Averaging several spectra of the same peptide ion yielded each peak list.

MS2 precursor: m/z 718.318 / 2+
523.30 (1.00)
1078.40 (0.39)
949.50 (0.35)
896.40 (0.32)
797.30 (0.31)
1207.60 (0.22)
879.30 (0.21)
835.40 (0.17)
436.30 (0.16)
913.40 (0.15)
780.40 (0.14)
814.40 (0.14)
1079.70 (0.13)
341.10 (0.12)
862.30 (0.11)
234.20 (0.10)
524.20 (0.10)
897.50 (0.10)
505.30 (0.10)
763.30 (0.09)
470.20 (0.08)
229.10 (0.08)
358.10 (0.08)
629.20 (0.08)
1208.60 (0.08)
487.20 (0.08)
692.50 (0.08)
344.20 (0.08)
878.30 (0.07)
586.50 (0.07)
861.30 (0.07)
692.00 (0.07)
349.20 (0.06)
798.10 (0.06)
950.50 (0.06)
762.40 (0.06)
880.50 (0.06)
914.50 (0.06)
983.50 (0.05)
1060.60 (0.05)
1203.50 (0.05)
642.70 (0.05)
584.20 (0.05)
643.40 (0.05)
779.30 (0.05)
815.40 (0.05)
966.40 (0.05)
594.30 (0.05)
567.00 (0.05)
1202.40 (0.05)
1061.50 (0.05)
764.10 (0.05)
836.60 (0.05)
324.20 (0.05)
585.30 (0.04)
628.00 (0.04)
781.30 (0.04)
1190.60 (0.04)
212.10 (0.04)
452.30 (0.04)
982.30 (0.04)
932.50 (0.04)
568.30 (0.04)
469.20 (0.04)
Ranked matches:
#1 NNEENNVVSSDSK - 99%
Modified residues: none
Chemical formula: C55H90N18O27
Theoretical neutral mass: 1434.6223 Da
Bonds covered: 9 of 12
Protein's organism: Schizosaccharomyces pombe
Order taken from the database: N6-V7, S12-K13
Fragment ions:
212.10 → b2-NH3
229.10 → b2
234.20 → y2
341.10 → b3-NH3
349.20 → y3
358.10 → b3
436.30 → y4
469.20 → b4-H2O
470.20 → b4-NH3
487.20 → b4
505.30 → y5-H2O
523.30 → y5
524.20 → y5 isotope
584.20 → b5-NH3
797.30 → b7-NH3
814.40 → b7
815.40 → b7 isotope
835.40 → y8
836.60 → y8 isotope
896.40 → b8-NH3
897.50 → b8-NH3 isotope
913.40 → b8
914.50 → b8 isotope
932.50 → y9-NH3
949.50 → y9
950.50 → y9 isotope
983.50 → b9-NH3
1060.60 → y10-H2O
1078.40 → y10
1190.60 → y11-NH3
1202.40 → b11
1207.60 → y11
1208.60 → y11 isotope

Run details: Sample: Schizosaccharomyces pombe. Peptide fragmentation: CID. Fragment tolerance: 0.5 m/z.